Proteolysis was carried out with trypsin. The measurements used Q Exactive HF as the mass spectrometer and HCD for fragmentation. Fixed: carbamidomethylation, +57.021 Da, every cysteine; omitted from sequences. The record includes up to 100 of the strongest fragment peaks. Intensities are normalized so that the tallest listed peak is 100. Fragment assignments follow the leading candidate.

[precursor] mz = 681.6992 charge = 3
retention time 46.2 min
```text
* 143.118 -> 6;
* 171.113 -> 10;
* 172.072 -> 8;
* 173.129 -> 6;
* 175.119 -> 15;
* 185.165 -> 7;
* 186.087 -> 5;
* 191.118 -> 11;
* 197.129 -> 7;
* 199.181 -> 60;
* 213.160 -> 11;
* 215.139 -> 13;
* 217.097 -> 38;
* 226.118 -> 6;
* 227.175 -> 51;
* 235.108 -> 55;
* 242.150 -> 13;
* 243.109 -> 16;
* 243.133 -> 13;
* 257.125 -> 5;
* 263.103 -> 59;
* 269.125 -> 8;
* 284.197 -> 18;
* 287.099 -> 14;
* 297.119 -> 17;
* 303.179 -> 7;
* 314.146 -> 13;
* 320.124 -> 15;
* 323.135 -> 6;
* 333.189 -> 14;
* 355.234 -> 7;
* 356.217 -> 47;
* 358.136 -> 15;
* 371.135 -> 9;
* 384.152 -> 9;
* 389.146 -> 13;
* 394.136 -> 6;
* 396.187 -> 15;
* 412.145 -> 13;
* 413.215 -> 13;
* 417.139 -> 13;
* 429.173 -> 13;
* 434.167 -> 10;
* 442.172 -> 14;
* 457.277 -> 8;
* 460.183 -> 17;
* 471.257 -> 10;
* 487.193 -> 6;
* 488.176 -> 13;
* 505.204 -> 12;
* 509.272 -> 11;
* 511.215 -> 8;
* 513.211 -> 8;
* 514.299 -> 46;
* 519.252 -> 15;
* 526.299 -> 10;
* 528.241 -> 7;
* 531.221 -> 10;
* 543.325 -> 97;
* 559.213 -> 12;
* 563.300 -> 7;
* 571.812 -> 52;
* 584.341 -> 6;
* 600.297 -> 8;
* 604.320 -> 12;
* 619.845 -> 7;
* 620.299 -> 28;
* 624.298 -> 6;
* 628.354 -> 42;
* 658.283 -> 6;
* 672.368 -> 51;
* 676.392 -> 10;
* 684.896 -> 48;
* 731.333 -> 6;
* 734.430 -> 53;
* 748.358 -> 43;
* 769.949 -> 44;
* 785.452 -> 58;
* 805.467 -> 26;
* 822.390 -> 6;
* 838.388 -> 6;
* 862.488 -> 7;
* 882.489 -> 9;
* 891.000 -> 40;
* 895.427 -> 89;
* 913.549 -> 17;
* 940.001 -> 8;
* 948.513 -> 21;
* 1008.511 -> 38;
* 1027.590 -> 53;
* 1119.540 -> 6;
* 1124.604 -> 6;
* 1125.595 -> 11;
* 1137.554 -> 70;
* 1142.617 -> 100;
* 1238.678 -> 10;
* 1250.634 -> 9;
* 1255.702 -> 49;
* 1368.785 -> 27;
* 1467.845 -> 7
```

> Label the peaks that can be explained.
175.119 is y1 | 333.189 is y3 | 543.325 is y5 | 672.368 is y6 | 785.452 is y7 | 913.549 is y8 | 457.277 is y8^2 | 1027.590 is y9 | 514.299 is y9^2 | 1142.617 is y10 | 571.812 is y10^2 | 1255.702 is y11 | 628.354 is y11^2 | 1368.785 is y12 | 684.896 is y12^2 | 1467.845 is y13 | 734.430 is y13^2 | 769.949 is y14^2 | 805.467 is y15^2 | 862.488 is y16^2 | 891.000 is y17^2 | 948.513 is y18^2 | 263.103 is b2 | 320.124 is b3 | 434.167 is b4 | 505.204 is b5 | 526.299 is y5-NH3 | 1124.604 is y10-H2O | 1125.595 is y10-NH3 | 563.300 is y10-NH3^2 | 1238.678 is y11-NH3 | 619.845 is y11-NH3^2 | 882.489 is y17-NH3^2 | 940.001 is y18-NH3^2 | 417.139 is b4-NH3 | 487.193 is b5-H2O | 488.176 is b5-NH3 | 559.213 is b6-NH3 | 658.283 is b7-NH3 | 235.108 is a2 | 143.118 is int(AV-CO) | 171.113 is int(AV) | 172.072 is int(GN) | 185.165 is int(VL-CO) | 186.087 is int(NA) | 199.181 is int(LL-CO) | 213.160 is int(VL) | 215.139 is int(LE-CO) | 227.175 is int(LL) | 242.150 is int(AAV) | 243.109 is int(GNA) | 243.133 is int(LE) | 257.125 is int(NAA) | 284.197 is int(AVL) | 287.099 is int(DGN) | 314.146 is int(GNAA) | 355.234 is int(AAVL) | 358.136 is int(DGNA) | 471.257 is int(LN[Deamidated]NK)

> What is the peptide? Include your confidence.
{"FDGNAAVLLN[Deamidated]NKLEPIGTR": "confident"}

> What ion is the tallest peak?
m/z 1142.617 corresponds to y10, i.e. the last 10 residues (NNKLEPIGTR), charge 1+.

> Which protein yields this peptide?
Large ribosomal subunit protein uL14 (rplN, Q0K629), residues 79 to 97.

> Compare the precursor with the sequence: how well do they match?
Error in ppm: -1.9 (calculated m/z 681.7005).